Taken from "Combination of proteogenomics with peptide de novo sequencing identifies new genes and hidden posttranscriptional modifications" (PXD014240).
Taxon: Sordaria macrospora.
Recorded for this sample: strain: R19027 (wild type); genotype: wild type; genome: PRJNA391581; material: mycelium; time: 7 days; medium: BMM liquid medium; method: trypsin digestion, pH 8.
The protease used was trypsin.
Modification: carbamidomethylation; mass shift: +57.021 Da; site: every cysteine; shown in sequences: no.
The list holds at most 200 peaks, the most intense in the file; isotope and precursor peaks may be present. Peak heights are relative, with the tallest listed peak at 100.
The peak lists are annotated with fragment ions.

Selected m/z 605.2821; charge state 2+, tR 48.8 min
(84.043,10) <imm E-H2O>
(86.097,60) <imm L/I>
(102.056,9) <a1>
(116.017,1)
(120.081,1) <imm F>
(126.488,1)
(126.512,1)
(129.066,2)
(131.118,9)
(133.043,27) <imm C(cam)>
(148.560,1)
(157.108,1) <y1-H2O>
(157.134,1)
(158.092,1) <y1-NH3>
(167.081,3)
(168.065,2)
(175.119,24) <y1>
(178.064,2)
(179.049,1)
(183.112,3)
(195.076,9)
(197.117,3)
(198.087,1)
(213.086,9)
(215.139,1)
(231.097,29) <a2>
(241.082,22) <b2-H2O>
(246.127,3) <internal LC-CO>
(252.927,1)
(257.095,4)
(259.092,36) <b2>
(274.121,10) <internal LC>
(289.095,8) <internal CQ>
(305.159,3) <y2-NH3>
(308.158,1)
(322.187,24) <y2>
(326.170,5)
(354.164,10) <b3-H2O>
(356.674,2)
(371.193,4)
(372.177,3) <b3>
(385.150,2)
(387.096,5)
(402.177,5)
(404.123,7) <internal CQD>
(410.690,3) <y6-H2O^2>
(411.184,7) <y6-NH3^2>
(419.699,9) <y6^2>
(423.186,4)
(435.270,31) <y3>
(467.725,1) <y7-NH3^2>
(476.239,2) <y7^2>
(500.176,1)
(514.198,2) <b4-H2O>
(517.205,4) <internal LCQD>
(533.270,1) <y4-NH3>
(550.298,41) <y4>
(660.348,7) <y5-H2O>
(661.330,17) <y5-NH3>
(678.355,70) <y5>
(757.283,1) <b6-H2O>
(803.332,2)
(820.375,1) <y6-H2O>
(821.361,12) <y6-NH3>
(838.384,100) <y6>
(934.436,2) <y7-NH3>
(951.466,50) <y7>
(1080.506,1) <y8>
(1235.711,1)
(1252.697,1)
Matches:
- EELCQDLFR | 99%
Mods: only the fixed ones; Molecular formula: C51H80N14O18S; Theoretical neutral mass: 1208.5496 Da; Cleavages seen: 8 of 8; From protein: Heat shock protein 70 (SMACR_08900, A0A8S8ZGZ7); Residues: 301-309; Neutral mass: 1208.550 Da; Termini: one end was not made by the enzyme; Stretches of unproven order: none